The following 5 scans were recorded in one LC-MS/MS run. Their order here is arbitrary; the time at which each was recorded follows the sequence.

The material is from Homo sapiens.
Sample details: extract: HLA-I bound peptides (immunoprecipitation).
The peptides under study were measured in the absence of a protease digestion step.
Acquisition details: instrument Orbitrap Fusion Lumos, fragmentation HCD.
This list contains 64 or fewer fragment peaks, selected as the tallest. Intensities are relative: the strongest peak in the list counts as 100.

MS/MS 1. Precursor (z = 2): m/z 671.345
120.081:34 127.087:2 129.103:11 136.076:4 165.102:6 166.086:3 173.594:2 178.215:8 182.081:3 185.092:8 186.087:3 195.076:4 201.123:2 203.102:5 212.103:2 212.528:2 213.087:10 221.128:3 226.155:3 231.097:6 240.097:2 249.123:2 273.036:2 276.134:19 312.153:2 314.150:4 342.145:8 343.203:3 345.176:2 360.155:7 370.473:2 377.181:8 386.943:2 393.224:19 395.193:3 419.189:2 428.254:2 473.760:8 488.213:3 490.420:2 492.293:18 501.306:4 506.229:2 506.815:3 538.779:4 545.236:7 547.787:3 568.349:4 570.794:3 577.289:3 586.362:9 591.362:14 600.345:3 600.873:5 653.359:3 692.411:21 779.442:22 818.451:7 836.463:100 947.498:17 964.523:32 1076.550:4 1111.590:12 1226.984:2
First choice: ETFQGSTVVRAF, 99%
Annotated peaks: y1+ 166.09, y3+ 393.22, y4+ 492.29, y5+ 591.36, y6+ 692.41, y7+ 779.44, y8+ 836.46, y9+ 964.52, y10+ 1111.59, b2+ 231.10, b4+ 506.23, y8-H2O+ 818.45, y9-NH3+ 947.50, y9-H2O++ 473.76, y10-NH3++ 547.79, b2-H2O+ 213.09, b3-H2O+ 360.16, b4-H2O+ 488.21, b5-H2O+ 545.24, a2+ 203.10, internal QG 186.09, internal TV 201.12, internal TF-CO 221.13, internal TF 249.12, internal FQ 276.13, internal GSTV 345.18, internal TFQ 377.18, immonium F 120.08
RT: 63.6 min

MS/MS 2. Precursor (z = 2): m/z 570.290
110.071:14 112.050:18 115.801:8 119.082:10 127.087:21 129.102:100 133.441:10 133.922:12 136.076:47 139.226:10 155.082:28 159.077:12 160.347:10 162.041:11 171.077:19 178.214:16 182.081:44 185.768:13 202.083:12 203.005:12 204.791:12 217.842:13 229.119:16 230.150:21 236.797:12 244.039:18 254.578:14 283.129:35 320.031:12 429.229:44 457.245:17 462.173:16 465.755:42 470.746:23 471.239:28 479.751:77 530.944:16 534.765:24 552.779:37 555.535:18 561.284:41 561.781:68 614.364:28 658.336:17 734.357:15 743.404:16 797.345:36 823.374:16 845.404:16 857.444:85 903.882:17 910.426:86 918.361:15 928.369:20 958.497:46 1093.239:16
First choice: TKIRDENTY, 99%
Annotated peaks: y1+ 182.08, y2+ 283.13, y6+ 797.35, y7+ 910.43, b2+ 230.15, b5+ 614.36, b6+ 743.40, b7+ 857.44, b7++ 429.23, b8+ 958.50, b8++ 479.75, b8-H2O++ 470.75, b8-NH3++ 471.24, precursor-H2O++ 561.28, immonium Y 136.08
RT: 25.1 min

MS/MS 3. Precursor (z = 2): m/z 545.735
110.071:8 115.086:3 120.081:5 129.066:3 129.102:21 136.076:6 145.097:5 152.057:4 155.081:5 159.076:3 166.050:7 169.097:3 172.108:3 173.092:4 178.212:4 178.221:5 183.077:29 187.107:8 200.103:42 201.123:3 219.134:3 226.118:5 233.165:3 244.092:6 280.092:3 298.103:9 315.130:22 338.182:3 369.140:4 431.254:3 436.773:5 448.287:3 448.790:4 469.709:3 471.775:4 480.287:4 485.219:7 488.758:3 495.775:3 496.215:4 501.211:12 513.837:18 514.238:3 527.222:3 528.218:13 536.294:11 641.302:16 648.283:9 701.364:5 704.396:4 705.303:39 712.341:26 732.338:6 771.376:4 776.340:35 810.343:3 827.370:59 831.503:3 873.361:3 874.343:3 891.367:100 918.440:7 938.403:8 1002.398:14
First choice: AQDAGYRM[Oxidation]Y, 99%
Annotated peaks: y3+ 485.22, y4+ 648.28, y5+ 705.30, y6+ 776.34, y7+ 891.37, b2+ 200.10, b3+ 315.13, y5-CH4SO+ 641.30, y6-CH4SO+ 712.34, y7-CH4SO+ 827.37, y7-H2O+ 873.36, y7-NH3+ 874.34, y8-NH3+ 1002.40, y8-H2O++ 501.21, b2-NH3+ 183.08, b3-NH3+ 298.10, b4-NH3+ 369.14, a2+ 172.11, internal AG 129.07, internal QD 244.09, immonium Y 136.08
RT: 32.6 min

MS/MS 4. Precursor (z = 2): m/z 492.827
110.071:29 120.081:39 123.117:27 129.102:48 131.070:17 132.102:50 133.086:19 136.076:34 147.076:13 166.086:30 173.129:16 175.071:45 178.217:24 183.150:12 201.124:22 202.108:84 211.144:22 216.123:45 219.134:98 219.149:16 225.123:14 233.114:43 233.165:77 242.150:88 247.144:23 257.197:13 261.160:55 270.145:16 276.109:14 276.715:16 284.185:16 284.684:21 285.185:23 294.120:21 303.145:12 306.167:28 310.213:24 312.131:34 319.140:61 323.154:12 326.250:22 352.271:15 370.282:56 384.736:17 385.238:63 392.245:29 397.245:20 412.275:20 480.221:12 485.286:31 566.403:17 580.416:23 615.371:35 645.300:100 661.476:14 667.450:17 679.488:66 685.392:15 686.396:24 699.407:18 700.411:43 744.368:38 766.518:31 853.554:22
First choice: KKIPIVSSL, 99%
Annotated peaks: y1+ 132.10, y2+ 219.13, y3+ 306.17, y6+ 615.37, b2+ 257.20, b3+ 370.28, b5+ 580.42, b6+ 679.49, b7+ 766.52, b8+ 853.55, y2-H2O+ 201.12, b3-H2O+ 352.27, b6-H2O+ 661.48, internal PIV 310.21, internal PIVS 397.25
RT: 54.8 min

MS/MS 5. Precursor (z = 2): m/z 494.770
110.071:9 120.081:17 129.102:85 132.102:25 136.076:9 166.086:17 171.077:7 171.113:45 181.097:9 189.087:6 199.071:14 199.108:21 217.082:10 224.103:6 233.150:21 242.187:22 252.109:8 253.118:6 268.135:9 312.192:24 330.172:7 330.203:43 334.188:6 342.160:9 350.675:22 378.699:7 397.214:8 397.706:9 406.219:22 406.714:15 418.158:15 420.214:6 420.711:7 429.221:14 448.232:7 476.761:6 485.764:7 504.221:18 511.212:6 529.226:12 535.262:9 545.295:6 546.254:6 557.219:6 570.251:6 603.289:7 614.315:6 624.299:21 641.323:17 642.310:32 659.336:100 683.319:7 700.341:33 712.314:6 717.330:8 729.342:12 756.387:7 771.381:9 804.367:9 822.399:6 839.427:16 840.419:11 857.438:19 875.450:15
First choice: IKTDSNPTL, 99%
Annotated peaks: y1+ 132.10, y2+ 233.15, y3+ 330.20, y8+ 875.45, b2+ 242.19, b5+ 545.30, b6+ 659.34, b6++ 330.17, b7+ 756.39, b7++ 378.70, b8+ 857.44, b8++ 429.22, y3-H2O+ 312.19, y7-H2O+ 729.34, b6-H2O+ 641.32, b6-NH3+ 642.31, b8-H2O+ 839.43, b8-NH3+ 840.42, b8-H2O++ 420.21, b8-NH3++ 420.71, precursor-H2O++ 485.76, internal PT-CO 171.11, internal PT-H2O 181.10, internal TD-CO 189.09, internal TD-H2O 199.07, internal PT 199.11, internal TD 217.08, internal TDSN 418.16
RT: 37.8 min